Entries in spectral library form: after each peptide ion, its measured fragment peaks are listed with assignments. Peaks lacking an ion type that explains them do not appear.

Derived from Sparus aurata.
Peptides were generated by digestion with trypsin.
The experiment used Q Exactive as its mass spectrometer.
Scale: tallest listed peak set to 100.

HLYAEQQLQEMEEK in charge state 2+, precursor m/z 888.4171
129.102 = 18 [y1-H2O]
130.086 = 12 [y1-NH3]
136.075 = 5 [Y immonium]
147.112 = 20 [y1]
223.154 = 91 [a2]
240.096 = 3 [int(EQ-H2O)]
242.148 = 4 [int(QL)]
249.158 = 4 [int(LY-CO)]
251.149 = 100 [b2]
257.123 = 3 [int(QQ)]
258.107 = 6 [int(EQ)]
258.143 = 13 [y2-H2O]
259.091 = 3 [int(EE)]
261.089 = 3 [int(EM)]
276.154 = 16 [y2]
277.154 = 4 [int(LY)]
371.190 = 3 [int(LQE)]
387.185 = 11 [y3-H2O]
396.201 = 34 [b3-H2O]
405.196 = 8 [y3]
414.211 = 16 [b3]
485.247 = 9 [b4]
536.235 = 14 [y4]
614.289 = 13 [b5]
620.801 = 5 [b10^2]
647.267 = 3 [y5-H2O]
665.277 = 11 [y5]
742.348 = 9 [b6]
775.325 = 3 [y6-H2O]
776.308 = 7 [y6-NH3]
793.333 = 13 [y6]
870.405 = 15 [b7]
879.404 = 8 [precursor-H2O^2]
906.416 = 11 [y7]
983.487 = 14 [b8]
1034.475 = 7 [y8]
1111.544 = 8 [b9]
1145.511 = 6 [y9-NH3]
1162.531 = 7 [y9]
1240.590 = 10 [b10]
1273.572 = 3 [y10-H2O]
1291.578 = 10 [y10]
1362.613 = 22 [y11]
1371.625 = 6 [b11]
1500.660 = 7 [b12]
1507.662 = 3 [y12-H2O]
1525.676 = 50 [y12]
1629.707 = 3 [b13]
1638.760 = 9 [y13]
Confidence: confident, 99%

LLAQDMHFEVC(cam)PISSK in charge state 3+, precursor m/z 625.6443
129.102 = 69 [y1-H2O]
130.086 = 22 [y1-NH3]
133.043 = 9 [C(cam) immonium]
147.112 = 42 [y1]
199.180 = 100 [a2]
227.174 = 30 [b2]
234.144 = 18 [y2]
315.128 = 18 [int(AQD)]
321.175 = 32 [y3]
531.312 = 26 [y5]
602.292 = 18 [y10^2]
667.811 = 9 [y11^2]
691.341 = 18 [y6]
780.843 = 14 [y13-NH3^2]
824.873 = 54 [y14^2]
881.416 = 11 [y15^2]
881.915 = 17 [y15^2 iso1]
919.450 = 17 [y8]
1066.519 = 28 [y9]
1203.578 = 11 [y10]
Confidence: confident, 99%